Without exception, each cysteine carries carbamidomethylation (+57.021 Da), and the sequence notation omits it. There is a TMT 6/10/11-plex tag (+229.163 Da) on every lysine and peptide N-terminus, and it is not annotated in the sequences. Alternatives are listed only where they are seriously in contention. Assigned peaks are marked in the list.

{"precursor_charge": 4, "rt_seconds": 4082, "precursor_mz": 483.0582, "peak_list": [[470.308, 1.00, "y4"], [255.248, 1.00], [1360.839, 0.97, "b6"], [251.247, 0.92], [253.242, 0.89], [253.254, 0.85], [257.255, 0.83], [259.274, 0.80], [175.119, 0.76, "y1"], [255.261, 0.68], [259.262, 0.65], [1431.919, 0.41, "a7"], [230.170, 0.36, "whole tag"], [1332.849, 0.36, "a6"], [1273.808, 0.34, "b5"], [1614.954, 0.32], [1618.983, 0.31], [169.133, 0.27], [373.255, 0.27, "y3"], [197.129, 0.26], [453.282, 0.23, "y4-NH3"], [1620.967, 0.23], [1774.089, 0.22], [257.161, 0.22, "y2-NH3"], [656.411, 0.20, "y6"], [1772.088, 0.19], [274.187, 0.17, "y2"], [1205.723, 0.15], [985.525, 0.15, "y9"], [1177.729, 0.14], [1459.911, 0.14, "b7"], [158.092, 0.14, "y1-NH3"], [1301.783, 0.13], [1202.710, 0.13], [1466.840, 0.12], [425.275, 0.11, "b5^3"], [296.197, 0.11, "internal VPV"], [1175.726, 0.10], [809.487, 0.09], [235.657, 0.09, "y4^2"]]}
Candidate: KKAEESVPVVR (almost certain)
Chemical formula: C78[13C]12H156N19[15N]3O23 | Calculated monoisotopic mass: 1928.2027 Da | Precursor mass error: +0.5 ppm | Explained intensity: 39% | Cleavages seen: 7 of 10 | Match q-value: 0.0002 | Precursor neutral mass: 1928.204 Da | Residues the ladder does not order: K1-K2, A3-E5

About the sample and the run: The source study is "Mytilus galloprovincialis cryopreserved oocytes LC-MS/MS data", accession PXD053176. The sample was prepared from Mytilus galloprovincialis. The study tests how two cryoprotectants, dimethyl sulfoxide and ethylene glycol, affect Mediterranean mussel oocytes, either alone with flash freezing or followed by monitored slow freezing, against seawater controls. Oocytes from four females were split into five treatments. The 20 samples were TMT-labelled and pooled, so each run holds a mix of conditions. Sample conditions: material: oocytes; multiplexed conditions: seawater control, DMSO 1.5 M, ethylene glycol 1.5 M, each cryoprotectant with flash freezing or monitored slow freezing; fraction: 6. The sample was digested using trypsin. Measured on LTQ Orbitrap Elite.